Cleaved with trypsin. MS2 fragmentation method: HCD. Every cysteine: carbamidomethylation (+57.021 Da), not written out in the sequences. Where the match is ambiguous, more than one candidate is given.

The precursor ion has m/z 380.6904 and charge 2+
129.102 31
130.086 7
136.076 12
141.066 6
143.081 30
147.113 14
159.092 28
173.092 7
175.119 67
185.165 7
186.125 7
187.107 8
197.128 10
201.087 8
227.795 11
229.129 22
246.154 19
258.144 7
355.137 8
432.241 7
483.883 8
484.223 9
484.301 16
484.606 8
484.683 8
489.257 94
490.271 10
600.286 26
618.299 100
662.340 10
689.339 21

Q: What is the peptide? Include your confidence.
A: AAEGWAR
Estimated confidence: 99%
Runners-up: none

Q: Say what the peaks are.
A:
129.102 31 unknown
130.086 7 unknown
136.076 12 unknown
141.066 6 unknown
143.081 30 b2
147.113 14 unknown
159.092 28 imm W
173.092 7 int(AE-CO)
175.119 67 y1
185.165 7 unknown
186.125 7 unknown
187.107 8 unknown
197.128 10 unknown
201.087 8 int(AE)
227.795 11 unknown
229.129 22 y2-NH3
246.154 19 y2
258.144 7 unknown
355.137 8 unknown
432.241 7 y3
483.883 8 unknown
484.223 9 unknown
484.301 16 unknown
484.606 8 unknown
484.683 8 unknown
489.257 94 y4
490.271 10 unknown
600.286 26 y5-H2O
618.299 100 y5
662.340 10 unknown
689.339 21 y6

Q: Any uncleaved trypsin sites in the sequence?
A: No, none.

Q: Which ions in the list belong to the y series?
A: y1, y2, y3, y4, y5 and y6.

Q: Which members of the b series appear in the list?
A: b2.